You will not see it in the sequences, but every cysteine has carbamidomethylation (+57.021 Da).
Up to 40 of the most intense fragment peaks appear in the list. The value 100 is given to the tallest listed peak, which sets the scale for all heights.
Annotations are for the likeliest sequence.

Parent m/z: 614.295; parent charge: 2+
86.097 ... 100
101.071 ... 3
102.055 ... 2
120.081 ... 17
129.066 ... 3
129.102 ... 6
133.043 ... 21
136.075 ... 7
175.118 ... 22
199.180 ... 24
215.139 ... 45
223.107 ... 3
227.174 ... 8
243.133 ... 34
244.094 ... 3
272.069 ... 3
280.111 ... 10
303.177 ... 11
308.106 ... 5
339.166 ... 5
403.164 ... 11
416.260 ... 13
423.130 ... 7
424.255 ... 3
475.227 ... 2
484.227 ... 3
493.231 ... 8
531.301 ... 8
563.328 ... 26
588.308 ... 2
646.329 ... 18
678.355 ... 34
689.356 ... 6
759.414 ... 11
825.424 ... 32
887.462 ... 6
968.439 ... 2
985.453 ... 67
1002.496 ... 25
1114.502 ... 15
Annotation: 175.118 is y1 | 303.177 is y2 | 416.260 is y3 | 563.328 is y4 | 678.355 is y5 | 825.424 is y6 | 985.453 is y7 | 493.231 is y7^2+ | 1114.502 is y8 | 243.133 is b2 | 403.164 is b3 | 484.227 is y7-18^2+ | 215.139 is a2 | 280.111 is internal-CF-28 | 308.106 is internal-CF | 423.130 is internal-CFD | 86.097 is imm. L/I | 101.071 is imm. Q | 102.055 is imm. E | 120.081 is imm. F | 133.043 is imm. C(cam)
Putative IDs:
  IECFDFLQR 0.99
Formula: C55H82N14O16S
Matched intensity: 77%
Bond coverage: 8 of 8
Measured neutral mass: 1226.575 Da
Residues whose order the peaks leave open: none

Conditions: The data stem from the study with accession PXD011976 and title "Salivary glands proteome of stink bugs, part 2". Biological source: Nezara viridula. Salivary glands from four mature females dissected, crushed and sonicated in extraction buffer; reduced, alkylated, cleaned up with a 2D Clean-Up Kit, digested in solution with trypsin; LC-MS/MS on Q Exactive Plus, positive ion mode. Experimental condition: material: salivary glands; sex and stage: mature female; extract: soluble protein extract, trypsin digest. Proteins were subjected to digestion with trypsin. Data were collected on Q Exactive Plus.